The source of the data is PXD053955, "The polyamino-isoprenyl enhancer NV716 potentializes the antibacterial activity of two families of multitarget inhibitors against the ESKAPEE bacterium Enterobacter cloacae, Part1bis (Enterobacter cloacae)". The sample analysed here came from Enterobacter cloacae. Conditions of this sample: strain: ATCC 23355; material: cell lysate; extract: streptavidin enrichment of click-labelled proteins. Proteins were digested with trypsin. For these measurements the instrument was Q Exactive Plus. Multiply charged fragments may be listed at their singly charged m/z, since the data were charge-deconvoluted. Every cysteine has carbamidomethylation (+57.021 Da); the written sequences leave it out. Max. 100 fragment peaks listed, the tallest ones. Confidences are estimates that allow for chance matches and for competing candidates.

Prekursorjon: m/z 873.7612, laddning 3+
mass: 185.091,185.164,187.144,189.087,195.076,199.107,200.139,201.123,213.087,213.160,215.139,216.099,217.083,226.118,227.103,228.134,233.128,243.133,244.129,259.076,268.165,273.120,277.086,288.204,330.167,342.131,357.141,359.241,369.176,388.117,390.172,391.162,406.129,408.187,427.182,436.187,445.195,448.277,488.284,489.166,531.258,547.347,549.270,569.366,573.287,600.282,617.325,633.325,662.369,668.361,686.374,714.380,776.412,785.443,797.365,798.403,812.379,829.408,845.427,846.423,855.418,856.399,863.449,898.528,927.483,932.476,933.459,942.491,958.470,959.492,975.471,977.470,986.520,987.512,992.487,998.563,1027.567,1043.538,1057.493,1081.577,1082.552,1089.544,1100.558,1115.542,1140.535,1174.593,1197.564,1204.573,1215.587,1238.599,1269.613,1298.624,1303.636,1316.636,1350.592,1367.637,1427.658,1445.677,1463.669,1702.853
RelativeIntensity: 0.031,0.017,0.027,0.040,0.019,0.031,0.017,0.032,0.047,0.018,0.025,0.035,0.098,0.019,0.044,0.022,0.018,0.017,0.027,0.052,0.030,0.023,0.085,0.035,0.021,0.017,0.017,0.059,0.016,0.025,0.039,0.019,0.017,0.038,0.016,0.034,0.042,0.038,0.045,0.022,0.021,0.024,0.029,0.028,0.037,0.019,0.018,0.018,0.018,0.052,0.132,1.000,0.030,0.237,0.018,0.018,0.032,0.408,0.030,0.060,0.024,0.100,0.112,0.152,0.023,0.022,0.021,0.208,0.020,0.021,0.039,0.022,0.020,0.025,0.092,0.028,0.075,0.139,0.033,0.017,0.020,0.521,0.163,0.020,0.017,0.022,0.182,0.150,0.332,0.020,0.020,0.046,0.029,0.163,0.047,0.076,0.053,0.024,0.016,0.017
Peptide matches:
1) TDLDKLVIEM[Oxidation]ETN[Deamidated]GTIDPEEAIR: probable
Mods: oxidation on M10 and deamidation on N13; Molecular formula: C110H183N27O44S; Calculated monoisotopic mass: 2618.2633 Da; Species: Enterobacter cloacae; Order not fixed by the main ion series: T1-D2, I22-R23
Annotated peaks: 288.204: y2+, 359.241: y3+, 488.284: y4+, 617.325: y5+, 714.380: y6+, 829.408: y7+, 942.491: y8+, 1043.538: y9+, 1100.558: y10+, 1215.587: y11+, 1316.636: y12+, 1445.677: y13+, 217.083: b2+, 330.167: b3+, 445.195: b4+, 573.287: b5+, 686.374: b6+, 785.443: b7+, 898.528: b8+, 1027.567: b9+, 812.379: y7-NH3+, 1082.552: y10-H2O+, 1298.624: y12-H2O+, 1427.658: y13-H2O+, 427.182: b4-H2O+, 668.361: b6-H2O+, 1057.493: b19-H2O++, 189.087: a2+, 185.091: internal DP-CO, 185.164: internal LV-CO, 187.144: internal TI-CO, 199.107: internal PE-CO, 213.087: internal DP, 213.160: internal LV, 215.139: internal TI, 227.103: internal PE, 243.133: internal IE, 244.129: internal DK, 259.076: internal EM[Oxidation]-H2O, 277.086: internal EM[Oxidation], 342.131: internal DPE, 388.117: internal EM[Oxidation]E-H2O, 390.172: internal IEM[Oxidation], 406.129: internal EM[Oxidation]E